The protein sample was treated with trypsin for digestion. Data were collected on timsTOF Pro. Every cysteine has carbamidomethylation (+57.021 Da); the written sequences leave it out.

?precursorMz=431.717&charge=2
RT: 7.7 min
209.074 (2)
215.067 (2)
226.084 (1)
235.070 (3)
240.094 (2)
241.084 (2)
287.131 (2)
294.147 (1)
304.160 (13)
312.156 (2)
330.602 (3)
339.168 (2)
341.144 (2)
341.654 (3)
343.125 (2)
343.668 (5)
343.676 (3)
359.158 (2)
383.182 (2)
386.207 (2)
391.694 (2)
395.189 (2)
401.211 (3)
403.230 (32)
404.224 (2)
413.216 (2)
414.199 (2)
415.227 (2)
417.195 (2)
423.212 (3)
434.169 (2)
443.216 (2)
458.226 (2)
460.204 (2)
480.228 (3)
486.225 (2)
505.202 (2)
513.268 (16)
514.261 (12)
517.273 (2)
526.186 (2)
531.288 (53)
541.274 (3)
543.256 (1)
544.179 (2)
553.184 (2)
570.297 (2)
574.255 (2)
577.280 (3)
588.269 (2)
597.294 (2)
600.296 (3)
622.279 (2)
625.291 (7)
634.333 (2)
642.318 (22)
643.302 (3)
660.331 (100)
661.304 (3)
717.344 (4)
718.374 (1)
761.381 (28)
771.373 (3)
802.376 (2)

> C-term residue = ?
Arginine, R.

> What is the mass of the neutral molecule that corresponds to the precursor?
Taking the proton mass 1.00728 off the m/z and then multiplying by 2 gives 861.419 Da.

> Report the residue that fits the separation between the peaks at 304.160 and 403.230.
For a gap of 99.070, the match is valine (V), with residue mass 99.068.

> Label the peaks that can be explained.
304.160 y2 +ER | 403.230 y3 +V | 531.288 y4 +Q | 660.331 y5 +E | 761.381 y6 +T | 460.204 b4 | 386.207 y3-NH3 | 514.261 y4-NH3 | 642.318 y5-H2O | 643.302 y5-NH3 | 341.144 internal-TEQ-H2O | 359.158 internal-TEQ | 458.226 internal-TEQV

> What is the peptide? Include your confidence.
TTEQVER
Estimated confidence: high

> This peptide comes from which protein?
Elongation factor P (efp, B8H1A0), residues 57 to 63.

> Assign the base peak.
The peak at m/z 660.331 belongs to y5, i.e. the last 5 residues (EQVER), charge 1+.

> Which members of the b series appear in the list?
b4.

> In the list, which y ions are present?
y2, y3, y4, y5 and y6.